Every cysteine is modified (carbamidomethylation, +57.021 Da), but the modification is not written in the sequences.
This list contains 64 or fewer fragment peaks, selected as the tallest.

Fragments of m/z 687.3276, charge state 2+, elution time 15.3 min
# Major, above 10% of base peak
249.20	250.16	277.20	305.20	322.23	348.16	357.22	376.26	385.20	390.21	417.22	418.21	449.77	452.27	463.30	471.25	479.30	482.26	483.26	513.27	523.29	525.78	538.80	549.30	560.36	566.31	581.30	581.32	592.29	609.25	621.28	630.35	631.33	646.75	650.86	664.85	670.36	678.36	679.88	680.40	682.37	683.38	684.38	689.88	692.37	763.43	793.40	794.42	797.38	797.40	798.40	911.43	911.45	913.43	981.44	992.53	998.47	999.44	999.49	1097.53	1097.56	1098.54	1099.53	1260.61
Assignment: IYVSNDTVCFR [99%]
Modifications: only the fixed ones
Molecular formula: C60H92N16O19S
Theoretical neutral mass: 1372.6445 Da
Bond coverage: 9 of 10
Annotated peaks: 998.47 y8 | 277.20 b2 | 249.20 a2 | 682.37 y5 | 1097.53 y9 | 482.26 y3 | 797.40 y6 | 376.26 b3 | 911.45 y7 | 581.32 y4 | 463.30 b4 | 793.40 b7 | 322.23 y2 | 305.20 y2-NH3 | 483.26 y3 iso1 | 692.37 b6 | 560.36 b5-NH3 | 549.30 y9++ or a5 | 678.36 p-H2O++ | 1260.61 y10 | 683.38 y5 iso1 | 999.44 y8 iso1

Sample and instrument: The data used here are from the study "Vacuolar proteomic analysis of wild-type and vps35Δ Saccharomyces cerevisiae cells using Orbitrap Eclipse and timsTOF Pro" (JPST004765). Taxon: Saccharomyces cerevisiae. Sample conditions: strain: BY4741; material: isolated vacuoles; genotype: vps35 deletion; time: stationary phase. Cleavage enzyme: trypsin. Low-resolution MS/MS; allow 0.5 m/z on fragment masses.